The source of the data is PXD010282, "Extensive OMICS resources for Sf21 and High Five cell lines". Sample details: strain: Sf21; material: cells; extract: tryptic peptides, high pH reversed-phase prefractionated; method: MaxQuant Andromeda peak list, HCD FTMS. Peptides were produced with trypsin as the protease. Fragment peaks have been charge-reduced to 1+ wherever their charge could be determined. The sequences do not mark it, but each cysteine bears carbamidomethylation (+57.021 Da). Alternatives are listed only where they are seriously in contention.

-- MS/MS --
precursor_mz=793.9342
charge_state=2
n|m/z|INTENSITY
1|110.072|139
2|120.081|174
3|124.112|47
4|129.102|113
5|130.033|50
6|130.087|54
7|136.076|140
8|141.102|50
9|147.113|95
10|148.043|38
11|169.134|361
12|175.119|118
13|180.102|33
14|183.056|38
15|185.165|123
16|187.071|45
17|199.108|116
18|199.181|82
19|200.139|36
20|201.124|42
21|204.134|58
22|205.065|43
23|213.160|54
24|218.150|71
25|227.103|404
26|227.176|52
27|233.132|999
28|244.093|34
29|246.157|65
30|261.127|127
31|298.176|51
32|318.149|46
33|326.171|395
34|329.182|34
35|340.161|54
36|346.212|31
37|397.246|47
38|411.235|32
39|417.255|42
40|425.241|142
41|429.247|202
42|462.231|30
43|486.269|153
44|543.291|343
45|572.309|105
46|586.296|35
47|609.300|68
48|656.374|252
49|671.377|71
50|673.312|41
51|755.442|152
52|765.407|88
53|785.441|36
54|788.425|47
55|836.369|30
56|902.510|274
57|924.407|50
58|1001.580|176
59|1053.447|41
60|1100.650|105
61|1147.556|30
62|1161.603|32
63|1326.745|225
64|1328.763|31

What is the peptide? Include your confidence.
- M(ox)IPEVVFVLGGPGAGK | 99%

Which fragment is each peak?
m/z 120.08: immonium F
m/z 129.10: y1-H2O
m/z 130.09: y1-NH3
m/z 147.11: y1
m/z 185.17: int VL-CO
m/z 199.11: int PE-CO
m/z 204.13: y2
m/z 213.16: int VL
m/z 227.10: int PE
m/z 233.13: a2
m/z 261.13: b2
m/z 326.17: int PEV
m/z 346.21: int VVF
m/z 425.24: int PEVV
m/z 429.25: y5
m/z 486.27: y6
m/z 543.29: y7
m/z 572.31: int PEVVF
m/z 586.30: b5
m/z 656.37: y8
m/z 671.38: int PEVVFV
m/z 755.44: y9
m/z 902.51: y10
m/z 1001.58: y11
m/z 1100.65: y12
m/z 1326.75: y14

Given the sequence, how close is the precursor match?
Error 0.0 ppm vs. calculated m/z 793.9342.

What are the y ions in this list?
y1, y2, y5, y6, y7, y8, y9, y10, y11, y12 and y14.

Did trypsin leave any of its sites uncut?
No.

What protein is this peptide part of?
UMP-CMP kinase (SFRICE_026611, A0A2H1V246, Spodoptera frugiperda), residues 1 to 16.